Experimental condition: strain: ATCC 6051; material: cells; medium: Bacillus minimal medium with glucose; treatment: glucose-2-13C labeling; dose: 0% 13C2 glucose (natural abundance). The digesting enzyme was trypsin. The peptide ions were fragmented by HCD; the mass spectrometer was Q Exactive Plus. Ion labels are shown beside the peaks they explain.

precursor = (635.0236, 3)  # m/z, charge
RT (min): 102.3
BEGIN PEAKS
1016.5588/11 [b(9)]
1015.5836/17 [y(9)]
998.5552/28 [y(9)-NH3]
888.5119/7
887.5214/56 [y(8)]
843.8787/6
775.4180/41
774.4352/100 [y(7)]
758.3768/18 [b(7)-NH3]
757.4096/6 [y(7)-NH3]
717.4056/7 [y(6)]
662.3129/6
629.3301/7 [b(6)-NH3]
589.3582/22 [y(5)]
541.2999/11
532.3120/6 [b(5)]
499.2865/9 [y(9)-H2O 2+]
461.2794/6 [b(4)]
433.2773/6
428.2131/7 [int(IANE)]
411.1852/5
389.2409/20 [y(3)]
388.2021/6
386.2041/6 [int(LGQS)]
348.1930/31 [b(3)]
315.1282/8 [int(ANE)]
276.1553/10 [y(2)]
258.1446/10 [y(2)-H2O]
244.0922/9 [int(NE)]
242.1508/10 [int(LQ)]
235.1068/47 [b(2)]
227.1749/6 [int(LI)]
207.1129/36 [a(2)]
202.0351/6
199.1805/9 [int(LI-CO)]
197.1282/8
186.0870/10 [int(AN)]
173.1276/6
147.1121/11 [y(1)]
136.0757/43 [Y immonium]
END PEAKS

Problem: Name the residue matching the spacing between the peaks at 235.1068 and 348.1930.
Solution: The gap amounts to 113.0862; the matching residue is leucine or isoleucine (L/I) at residue mass 113.0841.

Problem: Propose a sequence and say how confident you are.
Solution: YALIANELQLGQSIIEK
Est. probability: 0.99
Competing matches: none

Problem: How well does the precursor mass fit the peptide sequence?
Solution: Error +1.4 ppm vs. calculated m/z 635.0227.